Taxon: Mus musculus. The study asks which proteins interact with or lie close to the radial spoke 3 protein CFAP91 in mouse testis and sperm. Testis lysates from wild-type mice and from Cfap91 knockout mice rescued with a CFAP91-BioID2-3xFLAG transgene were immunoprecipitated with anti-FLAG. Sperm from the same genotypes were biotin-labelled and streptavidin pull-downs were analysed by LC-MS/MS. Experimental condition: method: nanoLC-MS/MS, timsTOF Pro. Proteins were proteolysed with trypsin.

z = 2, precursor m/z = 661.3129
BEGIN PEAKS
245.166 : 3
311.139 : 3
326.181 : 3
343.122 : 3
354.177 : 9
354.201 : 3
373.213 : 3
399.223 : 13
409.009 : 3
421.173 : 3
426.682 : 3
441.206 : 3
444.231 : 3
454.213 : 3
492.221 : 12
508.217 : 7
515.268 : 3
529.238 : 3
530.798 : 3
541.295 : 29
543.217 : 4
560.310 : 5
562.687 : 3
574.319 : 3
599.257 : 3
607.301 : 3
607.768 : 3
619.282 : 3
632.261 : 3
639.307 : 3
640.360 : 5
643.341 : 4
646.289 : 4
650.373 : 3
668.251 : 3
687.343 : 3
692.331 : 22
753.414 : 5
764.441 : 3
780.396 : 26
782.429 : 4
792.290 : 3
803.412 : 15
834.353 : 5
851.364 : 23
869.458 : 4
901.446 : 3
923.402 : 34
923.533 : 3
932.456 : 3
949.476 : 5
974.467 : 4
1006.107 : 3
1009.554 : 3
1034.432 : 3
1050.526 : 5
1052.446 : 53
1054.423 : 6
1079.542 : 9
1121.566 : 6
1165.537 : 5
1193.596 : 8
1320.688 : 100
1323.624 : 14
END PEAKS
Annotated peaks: 492.221 = y4, 692.331 = y6 +SI, 426.682 = y7^2 +C(+57.02), 923.402 = y8 +A, 1052.446 = y9 +E, 1165.537 = y10 +L, 399.223 = b3 +(+57.02)-VLE, 901.446 = b8, 834.353 = y7-H2O, 1034.432 = y9-H2O
Rank 1: (+57.02)-VLEAC(+57.02)SIAC(+57.02)NK [90%]
PTMs: carbamidomethylation on the N-terminus, carbamidomethylation on C5 and carbamidomethylation on C9 | Theoretical neutral mass: 1320.6166 Da | Share of listed intensity explained: 28% | Cleavages seen: 7 of 10 | Protein's organism: Mus musculus | Stretches of unproven order: S6-I7, C9-K11